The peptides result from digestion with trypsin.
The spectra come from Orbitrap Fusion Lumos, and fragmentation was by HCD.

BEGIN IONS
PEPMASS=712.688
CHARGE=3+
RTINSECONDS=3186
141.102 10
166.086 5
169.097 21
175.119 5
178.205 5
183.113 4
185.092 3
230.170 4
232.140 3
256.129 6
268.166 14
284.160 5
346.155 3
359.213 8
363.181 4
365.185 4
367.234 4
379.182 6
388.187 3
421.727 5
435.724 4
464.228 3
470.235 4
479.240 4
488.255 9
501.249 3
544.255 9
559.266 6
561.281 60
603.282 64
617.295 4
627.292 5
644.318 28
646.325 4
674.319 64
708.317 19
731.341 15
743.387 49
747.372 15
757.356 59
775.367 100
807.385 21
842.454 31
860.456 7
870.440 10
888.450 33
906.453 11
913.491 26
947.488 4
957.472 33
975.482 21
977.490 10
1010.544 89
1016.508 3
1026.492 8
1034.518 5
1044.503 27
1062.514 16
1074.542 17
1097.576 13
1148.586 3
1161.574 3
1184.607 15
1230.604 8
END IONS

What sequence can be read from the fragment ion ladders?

Taking the precursor at m/z 712.688 with its charge of 3+, we get a neutral mass of 2135.042 Da.

The y series goes from the C-terminus, and its starting value is water plus a proton (19.018):
y1 175.119: +156.101 = R
y2 232.140: +57.021 = G
y3 363.181: +131.041 = M
y4 464.228: +101.047 = T
y5 561.281: +97.053 = P
y6 708.317: +147.036 = M(+15.99)
y7 807.385: +99.068 = V
y8 906.453: +99.068 = V
y9 977.490: +71.037 = A
y10 1074.542: +97.052 = P
y11 1161.574: +87.032 = S
Whole peptide (MH+) minus the last y ion: 974.48 = residues not identified by this step

Stepping through the b ions from the N-terminus, beginning from a proton (1.007):
b1 359.213: +358.206 = E with the terminal +229.16
b2 488.255: +129.042 = E
b3 603.282: +115.027 = D
b4 674.319: +71.037 = A
b5 775.367: +101.048 = T
b6 888.450: +113.083 = L/I
b7 975.482: +87.032 = S
b8 1062.514: +87.032 = S
b10 1230.604: +168.090 = possibly A + P (order not shown)

This spectrum was matched to [TMT6plex]-EEDATLSSPAVVM[Oxidation]PTMGR, which has a computed mass of 2135.044 Da. The masses do not tell L from I, so that choice is not read from the ladders.

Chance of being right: 99%
What each peak is:
775.367	b5
1010.544	y10-64
674.319	b4
603.282	b3
561.281	y5
757.356	b5-18
743.387	y7-64
957.472	b7-18
888.450	b6
842.454	y8-64
644.318	y6-64
1044.503	b8-18
913.491	y9-64
807.385	y7
169.097	internal PA
975.482	b7
708.317	y6
1074.542	y10
1062.514	b8
747.372	a5
1184.607	y12-64
268.166	internal PAV
1097.576	y11-64
906.453	y8
977.490	y9
870.440	b6-18
141.102	internal PA-28
544.255	y5-17
488.255	b2
1230.604	b10
359.213	b1
860.456	a6
256.129	internal SPA
1034.518	a8
175.119	y1
230.170	cleaved tag
646.325	a4
947.488	a7
363.181	y3
367.234	internal PAVV
232.140	y2
464.228	y4
185.092	internal SP
346.155	y3-17
1161.574	y11